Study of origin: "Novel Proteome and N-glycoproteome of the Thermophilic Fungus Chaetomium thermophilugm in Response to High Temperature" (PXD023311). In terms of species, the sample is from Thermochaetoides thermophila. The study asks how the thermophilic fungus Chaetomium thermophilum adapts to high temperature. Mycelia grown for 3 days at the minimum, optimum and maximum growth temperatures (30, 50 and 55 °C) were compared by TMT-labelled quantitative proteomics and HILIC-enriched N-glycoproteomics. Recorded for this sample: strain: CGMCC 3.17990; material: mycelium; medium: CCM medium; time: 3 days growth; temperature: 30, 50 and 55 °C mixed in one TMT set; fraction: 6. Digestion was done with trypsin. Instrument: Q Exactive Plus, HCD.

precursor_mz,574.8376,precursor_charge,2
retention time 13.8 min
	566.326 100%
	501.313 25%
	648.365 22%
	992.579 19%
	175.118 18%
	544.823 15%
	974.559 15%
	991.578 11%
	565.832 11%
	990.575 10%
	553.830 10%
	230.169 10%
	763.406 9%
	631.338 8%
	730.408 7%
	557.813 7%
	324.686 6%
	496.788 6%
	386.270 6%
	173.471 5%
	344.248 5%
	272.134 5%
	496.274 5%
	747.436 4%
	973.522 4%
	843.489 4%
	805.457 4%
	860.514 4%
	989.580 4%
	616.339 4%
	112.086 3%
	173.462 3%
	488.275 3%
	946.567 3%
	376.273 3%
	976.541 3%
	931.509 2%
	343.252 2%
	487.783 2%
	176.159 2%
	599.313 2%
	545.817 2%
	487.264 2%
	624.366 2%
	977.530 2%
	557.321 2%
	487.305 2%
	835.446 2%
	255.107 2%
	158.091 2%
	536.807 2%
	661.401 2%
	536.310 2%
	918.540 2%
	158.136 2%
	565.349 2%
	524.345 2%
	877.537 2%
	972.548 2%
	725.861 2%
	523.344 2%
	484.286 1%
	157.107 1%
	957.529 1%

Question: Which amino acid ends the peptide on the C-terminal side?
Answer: Arginine, i.e. R.

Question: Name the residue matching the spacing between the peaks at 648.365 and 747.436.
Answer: That is a gap of 99.071, so it matches valine (V) (residue mass 99.068).

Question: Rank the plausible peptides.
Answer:
- (tmt)-RFDVINR: confident, 99%

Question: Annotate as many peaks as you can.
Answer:
175.118  y1
501.313  y4
616.339  y5
763.406  y6
386.270  b1
648.365  b3
747.436  b4
860.514  b5
974.559  b6
487.783  b6^2
157.107  y1-H2O
158.091  y1-NH3
272.134  y2-NH3
484.286  y4-NH3
599.313  y5-NH3
631.338  b3-NH3
730.408  b4-NH3
843.489  b5-NH3
957.529  b6-NH3
946.567  a6
565.832  prec-H2O^2
566.326  prec-NH3^2
112.086  immonium R-NH3
230.169  intact tag

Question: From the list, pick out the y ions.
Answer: y1, y4, y5 and y6.

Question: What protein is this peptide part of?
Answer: SGNH hydrolase-type esterase domain-containing protein (CTHT_0024070, G0S548, Chaetomium thermophilum), residues 39 to 45.

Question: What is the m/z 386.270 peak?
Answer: Peak at m/z 386.270, assigned b1: the first residue (R), charge 1+.

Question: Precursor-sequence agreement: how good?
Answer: Referenced to the computed m/z of 574.8405, the error is -5.1 ppm.